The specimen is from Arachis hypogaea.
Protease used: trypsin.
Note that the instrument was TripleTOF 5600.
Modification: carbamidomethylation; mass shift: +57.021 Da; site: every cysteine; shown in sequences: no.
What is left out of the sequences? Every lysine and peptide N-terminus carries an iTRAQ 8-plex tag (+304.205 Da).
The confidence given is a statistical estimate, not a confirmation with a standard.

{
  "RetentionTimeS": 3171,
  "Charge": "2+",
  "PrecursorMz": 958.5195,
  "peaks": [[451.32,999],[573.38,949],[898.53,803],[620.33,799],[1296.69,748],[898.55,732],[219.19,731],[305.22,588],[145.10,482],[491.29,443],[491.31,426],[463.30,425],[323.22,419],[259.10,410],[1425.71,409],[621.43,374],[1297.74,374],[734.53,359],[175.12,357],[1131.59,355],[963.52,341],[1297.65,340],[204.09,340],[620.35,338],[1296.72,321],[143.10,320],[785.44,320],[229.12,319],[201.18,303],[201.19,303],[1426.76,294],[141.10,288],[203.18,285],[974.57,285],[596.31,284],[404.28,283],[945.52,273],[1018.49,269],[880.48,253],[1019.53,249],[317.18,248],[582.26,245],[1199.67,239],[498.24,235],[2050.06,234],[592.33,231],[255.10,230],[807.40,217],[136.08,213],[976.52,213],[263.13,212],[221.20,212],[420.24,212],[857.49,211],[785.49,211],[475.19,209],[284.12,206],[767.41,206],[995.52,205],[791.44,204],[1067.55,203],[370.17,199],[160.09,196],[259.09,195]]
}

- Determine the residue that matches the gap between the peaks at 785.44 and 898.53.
  Taking the difference yields 113.09, in agreement with leucine or isoleucine (L/I), residue mass 113.08.

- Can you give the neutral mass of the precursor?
  1915.024 Da, the result of (m/z minus 1.00728) times 2.

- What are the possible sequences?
  WEPWDLPDLSVVR (99%)

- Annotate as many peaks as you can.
  175.12: y1
463.30: a1
491.29: b1
573.38: y5
592.33: a2
620.33: b2
785.44: y7
898.53: y8
1018.49: b5
1131.59: b6
1296.69: y11
1425.71: y12